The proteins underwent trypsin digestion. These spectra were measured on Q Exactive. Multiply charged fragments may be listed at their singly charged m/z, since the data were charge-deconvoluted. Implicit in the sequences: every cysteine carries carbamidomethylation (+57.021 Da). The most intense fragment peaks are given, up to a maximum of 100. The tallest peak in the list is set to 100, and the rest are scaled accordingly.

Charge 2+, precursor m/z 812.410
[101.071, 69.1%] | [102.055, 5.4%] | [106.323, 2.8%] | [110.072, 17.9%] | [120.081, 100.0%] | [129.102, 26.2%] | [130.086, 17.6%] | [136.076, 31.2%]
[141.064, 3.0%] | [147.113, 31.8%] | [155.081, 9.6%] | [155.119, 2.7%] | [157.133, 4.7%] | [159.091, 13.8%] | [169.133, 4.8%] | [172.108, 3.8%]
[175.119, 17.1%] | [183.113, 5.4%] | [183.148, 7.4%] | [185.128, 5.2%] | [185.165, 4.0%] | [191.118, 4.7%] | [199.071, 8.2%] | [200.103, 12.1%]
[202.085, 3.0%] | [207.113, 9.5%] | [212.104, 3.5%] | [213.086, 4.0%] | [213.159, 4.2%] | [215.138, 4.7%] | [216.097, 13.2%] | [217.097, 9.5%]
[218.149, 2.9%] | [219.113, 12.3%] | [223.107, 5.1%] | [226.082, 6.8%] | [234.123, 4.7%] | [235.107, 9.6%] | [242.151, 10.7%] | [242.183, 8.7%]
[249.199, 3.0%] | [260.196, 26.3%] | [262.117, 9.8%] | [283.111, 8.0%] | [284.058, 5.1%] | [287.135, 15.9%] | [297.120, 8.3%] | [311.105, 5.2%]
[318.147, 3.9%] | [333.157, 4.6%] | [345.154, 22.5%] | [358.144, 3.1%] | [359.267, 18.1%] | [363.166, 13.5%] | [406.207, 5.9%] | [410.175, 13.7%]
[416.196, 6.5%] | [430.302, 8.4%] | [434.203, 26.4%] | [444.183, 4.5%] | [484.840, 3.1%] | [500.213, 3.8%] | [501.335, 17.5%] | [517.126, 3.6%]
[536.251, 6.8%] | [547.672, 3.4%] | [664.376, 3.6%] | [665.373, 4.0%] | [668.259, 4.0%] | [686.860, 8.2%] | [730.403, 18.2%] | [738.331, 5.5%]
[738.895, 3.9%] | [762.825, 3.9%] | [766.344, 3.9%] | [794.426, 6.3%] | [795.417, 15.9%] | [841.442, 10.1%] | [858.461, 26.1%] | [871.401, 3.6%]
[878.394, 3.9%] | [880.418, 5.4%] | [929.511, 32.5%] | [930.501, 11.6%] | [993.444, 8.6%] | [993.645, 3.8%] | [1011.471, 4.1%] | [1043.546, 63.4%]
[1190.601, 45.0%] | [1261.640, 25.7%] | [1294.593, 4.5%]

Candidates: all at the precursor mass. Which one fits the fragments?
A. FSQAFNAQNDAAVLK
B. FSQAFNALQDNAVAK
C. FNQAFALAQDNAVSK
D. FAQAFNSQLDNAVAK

A. Per candidate, the matched b and y ions number 15 for A, 11 for B, 2 for C and 6 for D.

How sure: 0.99
Assignments:
| m/z | ion |
|---|---|
| 101.071 | Q immonium |
| 120.081 | F immonium |
| 129.102 | y1-H2O |
| 130.086 | y1-NH3 |
| 147.113 | y1 |
| 172.108 | internal-QA-CO |
| 185.165 | internal-VL-CO |
| 191.118 | internal-AF-CO |
| 200.103 | internal-QA |
| 207.113 | a2 |
| 213.159 | internal-VL |
| 216.097 | internal-SQ |
| 217.097 | b2-H2O |
| 219.113 | internal-AF |
| 234.123 | internal-FN-CO |
| 235.107 | b2 |
| 242.151 | internal-AAV |
| 242.183 | y2-H2O |
| 260.196 | y2 |
| 262.117 | internal-FN |
| 287.135 | internal-SQA |
| 333.157 | internal-AFN |
| 345.154 | b3-H2O |
| 359.267 | y3 |
| 363.166 | b3 |
| 406.207 | a4 |
| 416.196 | b4-H2O |
| 430.302 | y4 |
| 434.203 | b4 |
| 501.335 | y5 |
| 686.860 | y13-NH3^2 |
| 730.403 | y7 |
| 766.344 | b7 |
| 841.442 | y8-NH3 |
| 858.461 | y8 |
| 929.511 | y9 |
| 1043.546 | y10 |
| 1190.601 | y11 |
| 1261.640 | y12 |